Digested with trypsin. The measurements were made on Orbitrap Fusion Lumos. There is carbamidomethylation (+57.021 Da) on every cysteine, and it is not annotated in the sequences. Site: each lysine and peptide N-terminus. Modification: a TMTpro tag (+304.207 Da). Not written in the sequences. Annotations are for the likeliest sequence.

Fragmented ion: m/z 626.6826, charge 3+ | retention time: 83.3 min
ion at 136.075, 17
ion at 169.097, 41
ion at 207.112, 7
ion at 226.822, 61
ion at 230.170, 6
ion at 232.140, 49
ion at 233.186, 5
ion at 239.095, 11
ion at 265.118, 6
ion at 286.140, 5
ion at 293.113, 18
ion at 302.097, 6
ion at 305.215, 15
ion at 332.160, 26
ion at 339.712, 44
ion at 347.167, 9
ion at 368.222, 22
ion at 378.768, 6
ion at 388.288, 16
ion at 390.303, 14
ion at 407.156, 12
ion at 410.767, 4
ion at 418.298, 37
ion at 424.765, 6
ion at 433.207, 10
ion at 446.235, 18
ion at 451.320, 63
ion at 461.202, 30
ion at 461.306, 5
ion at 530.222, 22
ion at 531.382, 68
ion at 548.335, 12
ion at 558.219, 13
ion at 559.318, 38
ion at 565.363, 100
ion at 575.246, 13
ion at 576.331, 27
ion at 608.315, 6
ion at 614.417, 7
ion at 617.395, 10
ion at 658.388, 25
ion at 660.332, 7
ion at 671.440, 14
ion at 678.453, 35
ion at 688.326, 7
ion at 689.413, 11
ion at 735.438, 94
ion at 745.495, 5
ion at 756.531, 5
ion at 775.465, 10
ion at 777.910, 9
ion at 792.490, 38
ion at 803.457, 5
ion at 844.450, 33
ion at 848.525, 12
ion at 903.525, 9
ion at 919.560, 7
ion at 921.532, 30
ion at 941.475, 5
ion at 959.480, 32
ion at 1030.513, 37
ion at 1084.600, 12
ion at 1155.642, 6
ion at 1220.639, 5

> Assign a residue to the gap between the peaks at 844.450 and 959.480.
The distance between the peaks is 115.030, which fits the residue mass of aspartate (D), 115.027.

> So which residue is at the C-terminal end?
R, that is, arginine.

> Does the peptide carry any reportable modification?
Reportable modification: yes; oxidation on M3.

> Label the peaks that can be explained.
- 232.14: y2 +GR
- 347.17: y3 +D
- 446.24: y4 +V
- 559.32: y5 +L
- 658.39: y6 +V
- 844.45: y8 +GE
- 959.48: y9 +D
- 1030.51: y10 +A
- 418.30: b1 +L
- 531.38: b2 +I
- 735.44: b4 +M(ox)G
- 848.53: b5 +L
- 919.56: b6 +A
- 1220.64: b9 +DGE
- 941.48: y9-H2O
- 614.42: b3-CH4SO
- 671.44: b4-CH4SO
- 390.30: a1
- 286.14: GEV internal
- 302.10: DGE internal
- 305.22: tag ion

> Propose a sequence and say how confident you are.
{"LIM(ox)GLADGEVLVDGR": 0.99}

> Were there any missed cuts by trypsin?
It has none.

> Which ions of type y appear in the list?
y2, y3, y4, y5, y6, y8, y9 and y10.